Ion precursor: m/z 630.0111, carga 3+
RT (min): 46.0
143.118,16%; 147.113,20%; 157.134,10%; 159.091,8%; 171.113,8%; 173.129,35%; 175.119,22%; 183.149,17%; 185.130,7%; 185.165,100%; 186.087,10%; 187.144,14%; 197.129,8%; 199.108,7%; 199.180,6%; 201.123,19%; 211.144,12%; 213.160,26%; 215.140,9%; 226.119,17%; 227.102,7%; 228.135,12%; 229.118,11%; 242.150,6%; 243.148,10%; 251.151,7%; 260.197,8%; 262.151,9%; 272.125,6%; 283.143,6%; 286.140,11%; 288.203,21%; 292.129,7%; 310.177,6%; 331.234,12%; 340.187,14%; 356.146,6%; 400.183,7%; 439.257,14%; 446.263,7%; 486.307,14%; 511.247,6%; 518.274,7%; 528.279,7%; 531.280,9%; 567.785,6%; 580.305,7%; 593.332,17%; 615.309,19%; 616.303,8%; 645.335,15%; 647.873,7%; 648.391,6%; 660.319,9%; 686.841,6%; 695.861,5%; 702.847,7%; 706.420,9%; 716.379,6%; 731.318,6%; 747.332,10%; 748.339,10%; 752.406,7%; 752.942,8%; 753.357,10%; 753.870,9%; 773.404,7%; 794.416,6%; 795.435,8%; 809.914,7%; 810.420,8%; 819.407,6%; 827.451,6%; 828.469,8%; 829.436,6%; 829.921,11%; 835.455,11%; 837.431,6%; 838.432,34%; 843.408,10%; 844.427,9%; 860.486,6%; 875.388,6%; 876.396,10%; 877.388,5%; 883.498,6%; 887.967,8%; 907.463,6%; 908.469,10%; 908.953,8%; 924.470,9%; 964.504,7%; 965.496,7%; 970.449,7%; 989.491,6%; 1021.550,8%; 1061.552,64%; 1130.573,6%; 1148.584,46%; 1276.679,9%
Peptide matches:
1) LVGDLNKSPEEIFDALK, probability 0.99
Mods: none
Precursor error: +6.6 ppm
Bonds covered: 16 of 16
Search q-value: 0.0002
Observed mass: 1887.011 Da
Residues the ladder does not order: none
Marked peaks:
147.113  y1
260.197  y2
331.234  y3
446.263  y4
593.332  y5
706.420  y6
835.455  y7
964.504  y8
1061.552  y9
531.280  y9++
1148.584  y10
1276.679  y11
695.861  y12++
752.406  y13++
809.914  y14++
838.432  y15++
887.967  y16++
213.160  b2
1130.573  y10-H2O
829.921  y15-NH3++
518.274  b10-H2O++
185.165  a2
272.125  int(VGD)
286.140  int(GDL)
356.146  int(PEE)
400.183  int(GDLN)
810.420  y14++ isotope

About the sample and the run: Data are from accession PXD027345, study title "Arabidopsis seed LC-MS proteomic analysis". Organism of origin: Arabidopsis thaliana. The study follows total protein levels in Arabidopsis seeds at five physiological stages of germination: dry seed and 6, 26, 48 and 72 hours after imbibition, each in three biological replicates. The proteome was compared with total and polysome-associated mRNA from the same extracts to test whether changes in polysome association precede changes in protein abundance. Conditions of this sample: strain: Columbia-0; material: germinating seeds; genotype: wild type; extract: total protein, chloroform/methanol precipitation, tryptic digest. For digestion, trypsin was used. Tandem mass spectra were obtained on Q Exactive HF by means of HCD fragmentation.